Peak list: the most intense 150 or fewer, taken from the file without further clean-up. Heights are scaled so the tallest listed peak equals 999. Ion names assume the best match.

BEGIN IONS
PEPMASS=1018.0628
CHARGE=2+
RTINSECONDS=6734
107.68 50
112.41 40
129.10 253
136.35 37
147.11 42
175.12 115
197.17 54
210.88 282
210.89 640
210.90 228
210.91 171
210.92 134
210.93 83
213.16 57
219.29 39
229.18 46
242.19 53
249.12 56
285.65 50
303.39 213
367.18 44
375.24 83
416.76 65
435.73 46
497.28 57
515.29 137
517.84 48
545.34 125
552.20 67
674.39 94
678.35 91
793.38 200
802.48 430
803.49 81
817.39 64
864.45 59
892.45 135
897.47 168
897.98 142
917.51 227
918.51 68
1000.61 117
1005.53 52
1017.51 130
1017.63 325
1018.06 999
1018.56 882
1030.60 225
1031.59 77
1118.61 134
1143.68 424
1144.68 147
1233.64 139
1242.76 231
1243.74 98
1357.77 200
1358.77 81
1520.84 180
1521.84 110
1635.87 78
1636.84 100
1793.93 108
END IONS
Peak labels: 175.12: y1, 375.24: y3, 545.34: y5, 674.39: y6, 802.48: y7, 917.51: y8, 1030.60: y9, 1143.68: y10, 1242.76: y11, 1357.77: y12, 1520.84: y13, 1635.87: y14, 1793.93: y16, 897.47: y16++, 242.19: b2, 515.29: b5, 678.35: b6, 793.38: b7, 892.45: b8, 1005.53: b9, 1118.61: b10, 1233.64: b11, 497.28: b5-H2O, 864.45: a8, 1018.06: precursor++, 213.16: internal VL, 803.49: y7 iso1, 897.98: y16++ iso1, 918.51: y8 iso1, 1018.56: precursor++ iso1, 1031.59: y9 iso1, 1144.68: y10 iso1, 1358.77: y12 iso1, 1521.84: y13 iso1
Candidate: KISADYDVLLDKEGISLR 99%
Mods: none | Elemental formula: C90H151N23O30 | Mass error: +5.6 ppm | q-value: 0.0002 | Protein's organism: Drosophila melanogaster | Neutral mass: 2034.111 Da

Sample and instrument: Sample species: Drosophila melanogaster. Digestion of the proteins employed trypsin. Fragmentation used: HCD.